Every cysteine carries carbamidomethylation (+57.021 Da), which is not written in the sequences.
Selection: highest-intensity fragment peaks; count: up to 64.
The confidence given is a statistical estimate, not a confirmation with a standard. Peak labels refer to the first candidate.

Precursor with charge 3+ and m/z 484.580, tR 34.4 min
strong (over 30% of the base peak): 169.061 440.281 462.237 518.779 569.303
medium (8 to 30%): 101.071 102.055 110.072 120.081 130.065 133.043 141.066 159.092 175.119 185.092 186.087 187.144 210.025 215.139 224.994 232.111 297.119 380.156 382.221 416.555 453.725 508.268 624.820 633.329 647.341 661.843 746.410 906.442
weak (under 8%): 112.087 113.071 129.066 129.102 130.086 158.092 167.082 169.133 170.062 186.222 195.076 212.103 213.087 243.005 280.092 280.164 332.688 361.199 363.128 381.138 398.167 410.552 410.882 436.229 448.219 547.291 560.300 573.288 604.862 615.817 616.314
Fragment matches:
175.119	y_1 +R
361.199	y_2 +W
508.268	y_3 +F
332.688	y_4++ +R
382.221	y_5++ +V
462.237	y_6++ +C
518.779	y_7++ +I
569.303	y_8++ +T
633.329	y_9++ +Q
661.843	y_10++ +G
158.092	y_1-NH3
647.341	y_4-NH3
746.410	y_5-NH3
906.442	y_6-NH3
453.725	y_6-NH3++
560.300	y_8-H2O++
624.820	y_9-NH3++
169.061	b_2-H2O
297.119	b_3-H2O
398.167	b_4-H2O
102.055	a_1
186.087	int GQ
187.144	int TI-CO
215.139	int TI
101.071	imm(Q)
112.087	imm(R-NH3)
120.081	imm(F)
133.043	imm(C(cam))
159.092	imm(W)
Rank 1: EGQTICVRFWR (near certain)
Formula: C64H98N20O17S
Cleavages seen: 10 of 10
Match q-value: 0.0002
Species: Homo sapiens
Stretches of unproven order: none

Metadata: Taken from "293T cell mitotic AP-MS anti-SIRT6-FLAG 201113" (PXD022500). This sample is of Homo sapiens origin. Recorded for this sample: strain: HEK293T; material: cells; treatment: paclitaxel (mitotic arrest); time: mitosis; medium: DMEM with 10% fetal bovine serum; extract: anti-FLAG immunoprecipitation, in-gel digest. Enzyme used for proteolysis: trypsin. These are HCD spectra acquired on Q Exactive HF.